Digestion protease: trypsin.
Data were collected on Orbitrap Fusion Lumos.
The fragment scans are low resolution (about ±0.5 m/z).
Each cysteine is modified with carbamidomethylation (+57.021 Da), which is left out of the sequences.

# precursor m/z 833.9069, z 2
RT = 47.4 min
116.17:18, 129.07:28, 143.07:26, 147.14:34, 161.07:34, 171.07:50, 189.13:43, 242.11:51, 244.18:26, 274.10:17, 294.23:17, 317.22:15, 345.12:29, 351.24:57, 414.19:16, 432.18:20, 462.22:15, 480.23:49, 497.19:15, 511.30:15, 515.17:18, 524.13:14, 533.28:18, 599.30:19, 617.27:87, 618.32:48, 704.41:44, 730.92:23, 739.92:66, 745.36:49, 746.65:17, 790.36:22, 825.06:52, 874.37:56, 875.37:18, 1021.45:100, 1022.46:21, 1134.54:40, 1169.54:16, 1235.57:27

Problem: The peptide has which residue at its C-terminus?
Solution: Lysine, K.

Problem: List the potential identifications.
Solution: STAGDTLFEKHEGFK
Estimated probability: 0.99

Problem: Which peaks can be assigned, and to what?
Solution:
| m/z | ion |
|---|---|
| 129.07 | y1-H2O |
| 147.14 | y1 |
| 161.07 | a2 |
| 171.07 | b2-H2O |
| 189.13 | b2 |
| 242.11 | b3-H2O |
| 294.23 | y2 |
| 317.22 | b4 |
| 351.24 | y3 |
| 414.19 | b5-H2O |
| 432.18 | b5 |
| 462.22 | y4-H2O |
| 480.23 | y4 |
| 511.30 | y8++ |
| 515.17 | b6-H2O |
| 533.28 | b6 |
| 599.30 | y5-H2O |
| 617.27 | y5 |
| 704.41 | y12++ |
| 730.92 | y13-H2O++ |
| 739.92 | y13++ |
| 745.36 | y6 |
| 790.36 | y14++ |
| 825.06 | precursor-H2O++ |
| 874.37 | y7 |
| 875.37 | y7 iso1 |
| 1021.45 | y8 |
| 1022.46 | y8 iso1 |
| 1134.54 | y9 |
| 1169.54 | b11-H2O |
| 1235.57 | y10 |